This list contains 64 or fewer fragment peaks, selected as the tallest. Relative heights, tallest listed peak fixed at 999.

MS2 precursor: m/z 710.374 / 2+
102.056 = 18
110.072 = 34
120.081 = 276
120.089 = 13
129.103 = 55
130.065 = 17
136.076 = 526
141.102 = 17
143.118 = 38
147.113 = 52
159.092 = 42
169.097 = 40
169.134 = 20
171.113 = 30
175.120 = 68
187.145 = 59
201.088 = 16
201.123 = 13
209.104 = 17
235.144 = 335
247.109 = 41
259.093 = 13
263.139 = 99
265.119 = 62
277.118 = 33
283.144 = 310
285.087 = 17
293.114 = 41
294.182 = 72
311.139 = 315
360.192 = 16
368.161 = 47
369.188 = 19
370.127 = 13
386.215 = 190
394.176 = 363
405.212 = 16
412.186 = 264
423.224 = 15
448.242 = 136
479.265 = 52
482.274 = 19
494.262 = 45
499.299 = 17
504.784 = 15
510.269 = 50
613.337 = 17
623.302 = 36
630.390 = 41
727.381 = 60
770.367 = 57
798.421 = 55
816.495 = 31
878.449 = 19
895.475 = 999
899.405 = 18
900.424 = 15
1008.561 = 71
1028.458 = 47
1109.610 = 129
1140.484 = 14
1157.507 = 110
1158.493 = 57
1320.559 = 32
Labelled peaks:
mz,ion
175.120,y1 +R
386.215,y4 +PGG
499.299,y5 +L
613.337,y6 +N
727.381,y7 +N
798.421,y8 +A
895.475,y9 +P
448.242,y9^2
1008.561,y10 +L
504.784,y10^2
1109.610,y11 +T
311.139,b2 +FY
412.186,b3 +T
369.188,y4-17
482.274,y5-17
878.449,y9-17
394.176,b3-18
283.144,a2
141.102,internal PA-28
169.097,internal PA
247.109,internal YT-18
265.119,internal YT
510.269,internal PANNL
120.081,Imm-F
136.076,Imm-Y
Sequence: FYTLPANNLPGGR (prob. 99%)
Calculated mass: 1418.7306 Da; Share of listed intensity explained: 71%; Bonds covered: 9 of 12; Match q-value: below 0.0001; Source protein: DNA topoisomerase 4 subunit A (parC, A1B539)
Probably mixed in: VYEEEFEAEFK (2+, m/z 710.32): y1 147.113, b2 263.139, y2 294.182, y3 423.224, y4 494.262, y5 623.302, y6 770.367, y8 1028.458, y9 1157.507, y10 1320.559

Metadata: In terms of species, the sample is from Paracoccus denitrificans PD1222. The sample: strain: PD1222; material: cells; time: mid-exponential phase; extract: SDS lysate, tryptic peptides (SP3). The proteins had been digested by trypsin. MS instrument: Q Exactive.